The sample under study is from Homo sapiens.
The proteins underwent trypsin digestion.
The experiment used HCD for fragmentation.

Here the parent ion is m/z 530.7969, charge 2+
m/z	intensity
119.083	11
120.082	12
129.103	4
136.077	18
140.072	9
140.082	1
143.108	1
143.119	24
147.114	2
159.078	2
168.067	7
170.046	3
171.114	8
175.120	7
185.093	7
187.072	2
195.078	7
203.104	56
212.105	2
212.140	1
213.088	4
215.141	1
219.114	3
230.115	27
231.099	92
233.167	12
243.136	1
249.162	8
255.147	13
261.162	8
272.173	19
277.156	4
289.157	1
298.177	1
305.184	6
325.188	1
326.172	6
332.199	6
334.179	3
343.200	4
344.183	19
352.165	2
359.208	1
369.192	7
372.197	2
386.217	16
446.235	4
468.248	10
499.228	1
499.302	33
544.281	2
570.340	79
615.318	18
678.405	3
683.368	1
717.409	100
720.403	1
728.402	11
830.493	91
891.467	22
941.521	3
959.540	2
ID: TQ[+0.9840]LFALNPR
Conf.: 99%
Modifications: deamidation on Q2 | Molecular formula: C48H77N13O14 | Theoretical neutral mass: 1059.5713 Da | Mass error: +7.5 ppm | Measured neutral mass: 1059.579 Da | Residues whose order the peaks leave open: none
Interpreted peaks: y6 (717.409); b2 (231.099); y7 (830.493); y5 (570.340); a2 (203.104); y4 (499.302); y2 (272.173); b3 (344.183); y3 (386.217); y2-17 (255.147); int. LF-28 (233.167); imm F (120.082); int. LF (261.162); y1 (175.120); y3-17 (369.192); b3-18 (326.172); int. LFA (332.199); y5-17^2 (277.156); b2-18 (213.088); int. FA (219.114); y8 (959.540); int. NP (212.105); b5-18 (544.281); int. Q[+0.9840]L (243.136); int. Q[+0.9840]L-28 (215.141); y6^2 (359.208); int. LNP (325.188)